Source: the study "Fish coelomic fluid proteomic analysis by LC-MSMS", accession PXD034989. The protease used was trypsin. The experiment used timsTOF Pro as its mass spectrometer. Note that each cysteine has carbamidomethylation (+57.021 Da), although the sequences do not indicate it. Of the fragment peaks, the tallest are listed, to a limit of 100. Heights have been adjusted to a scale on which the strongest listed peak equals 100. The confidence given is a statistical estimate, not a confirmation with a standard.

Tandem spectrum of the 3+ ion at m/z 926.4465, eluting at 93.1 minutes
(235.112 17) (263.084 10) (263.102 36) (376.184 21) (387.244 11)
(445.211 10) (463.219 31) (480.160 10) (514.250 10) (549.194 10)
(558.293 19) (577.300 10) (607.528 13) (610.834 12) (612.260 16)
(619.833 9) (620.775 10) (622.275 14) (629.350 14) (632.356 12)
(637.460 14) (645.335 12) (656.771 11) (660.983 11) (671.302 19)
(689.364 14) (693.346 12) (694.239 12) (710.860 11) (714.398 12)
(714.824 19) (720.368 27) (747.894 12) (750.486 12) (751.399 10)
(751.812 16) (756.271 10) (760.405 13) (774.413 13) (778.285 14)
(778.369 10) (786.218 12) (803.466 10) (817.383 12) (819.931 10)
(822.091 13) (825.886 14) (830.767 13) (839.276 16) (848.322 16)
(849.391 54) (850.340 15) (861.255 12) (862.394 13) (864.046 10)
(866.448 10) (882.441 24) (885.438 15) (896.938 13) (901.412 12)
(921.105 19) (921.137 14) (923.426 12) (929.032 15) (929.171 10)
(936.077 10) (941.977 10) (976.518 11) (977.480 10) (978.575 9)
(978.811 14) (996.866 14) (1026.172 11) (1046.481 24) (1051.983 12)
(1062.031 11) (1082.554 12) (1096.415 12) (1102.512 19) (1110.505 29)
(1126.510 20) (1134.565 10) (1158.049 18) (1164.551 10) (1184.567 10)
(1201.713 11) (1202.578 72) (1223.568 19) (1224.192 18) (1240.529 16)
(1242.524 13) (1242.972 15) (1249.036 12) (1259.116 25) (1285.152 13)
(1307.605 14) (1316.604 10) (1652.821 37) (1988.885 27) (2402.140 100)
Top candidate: DFLSLVNHPTLNSVDEFCEQVWK
Estimated confidence: 90%
PTMs: only the fixed ones; Bond coverage: 9 of 22; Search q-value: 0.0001; Observed mass: 2776.318 Da; Order not shown by the fragments: D1-F2, L5-V6, H8-V14, E16-F17, E19-K23
Assigned peaks: b2 263.102, b3 376.184, b4-H2O 445.211, b4 463.219, b5-H2O 558.293, y9-NH3++ 612.260, y9++ 620.775, y5 689.364, b13-H2O++ 710.860, b14-H2O++ 760.405, y6 849.391, b16-H2O++ 882.441, y17++ 1051.983, y19++ 1158.049, y9 1240.529, b22-NH3++ 1307.605, b15 1652.821, y16 1988.885, y20 2402.140